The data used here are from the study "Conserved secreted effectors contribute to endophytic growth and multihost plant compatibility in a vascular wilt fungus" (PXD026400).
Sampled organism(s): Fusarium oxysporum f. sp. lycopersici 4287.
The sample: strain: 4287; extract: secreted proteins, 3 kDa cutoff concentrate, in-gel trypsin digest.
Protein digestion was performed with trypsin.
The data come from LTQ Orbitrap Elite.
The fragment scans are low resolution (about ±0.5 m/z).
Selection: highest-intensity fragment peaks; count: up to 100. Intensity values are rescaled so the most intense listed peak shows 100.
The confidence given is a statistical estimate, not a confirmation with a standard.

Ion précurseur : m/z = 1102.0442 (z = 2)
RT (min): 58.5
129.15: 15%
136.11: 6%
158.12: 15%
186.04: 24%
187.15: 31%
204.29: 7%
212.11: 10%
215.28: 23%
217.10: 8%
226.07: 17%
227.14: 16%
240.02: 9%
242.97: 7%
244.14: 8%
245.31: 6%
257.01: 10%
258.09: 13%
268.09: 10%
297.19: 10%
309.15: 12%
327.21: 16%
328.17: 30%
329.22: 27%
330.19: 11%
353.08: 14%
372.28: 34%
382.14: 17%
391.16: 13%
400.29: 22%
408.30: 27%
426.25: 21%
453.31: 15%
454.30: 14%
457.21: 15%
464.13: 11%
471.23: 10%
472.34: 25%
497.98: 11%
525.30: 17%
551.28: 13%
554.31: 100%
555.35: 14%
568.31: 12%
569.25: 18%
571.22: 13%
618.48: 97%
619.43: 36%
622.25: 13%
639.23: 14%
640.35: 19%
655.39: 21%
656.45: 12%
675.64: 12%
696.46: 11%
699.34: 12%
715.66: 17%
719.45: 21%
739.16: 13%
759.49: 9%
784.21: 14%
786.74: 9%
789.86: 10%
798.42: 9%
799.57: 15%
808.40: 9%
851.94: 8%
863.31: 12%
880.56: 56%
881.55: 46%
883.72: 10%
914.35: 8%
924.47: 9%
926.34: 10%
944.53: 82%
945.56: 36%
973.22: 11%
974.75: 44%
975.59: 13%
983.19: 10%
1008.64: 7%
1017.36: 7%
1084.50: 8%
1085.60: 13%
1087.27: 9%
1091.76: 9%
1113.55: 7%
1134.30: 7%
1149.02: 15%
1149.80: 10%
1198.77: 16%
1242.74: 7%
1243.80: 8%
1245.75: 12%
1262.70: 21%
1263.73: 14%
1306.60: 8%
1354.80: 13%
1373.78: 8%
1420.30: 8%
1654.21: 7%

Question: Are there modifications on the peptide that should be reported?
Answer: Yes - oxidation on M18.

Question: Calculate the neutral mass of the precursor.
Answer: The neutral mass is 2202.074 Da, from (m/z − 1.00728) × 2.

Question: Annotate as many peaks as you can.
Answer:
  618.48 y5
  719.45 y6
  944.53 y8
  1091.76 y9
  1262.70 y11
  215.28 b2
  329.22 b3
  400.29 b4
  471.23 b5
  129.15 y1-H2O
  453.31 b5-H2O
  568.31 b6-H2O
  569.25 b6-NH3
  640.35 b7-NH3
  924.47 b10-NH3
  1242.74 b13-NH3
  187.15 a2
  372.28 a4
  619.43 y5 iso1
  945.56 y8 iso1
  1263.73 y11 iso1

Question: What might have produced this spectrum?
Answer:
1) TLNAADAQGVNGFPQTPM[+15.9949]QVK, 98%

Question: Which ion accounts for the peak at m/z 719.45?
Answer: The ion y6 gives the peak at m/z 719.45; it corresponds to the last 6 residues (TPMQVK), charge 1+.

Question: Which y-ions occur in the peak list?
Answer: y5, y6, y8, y9 and y11.

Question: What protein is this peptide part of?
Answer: Crh-like protein (FOXG_05950, A0A0J9WLB1), residues 185 to 205.

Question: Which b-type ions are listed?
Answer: b2, b3, b4 and b5.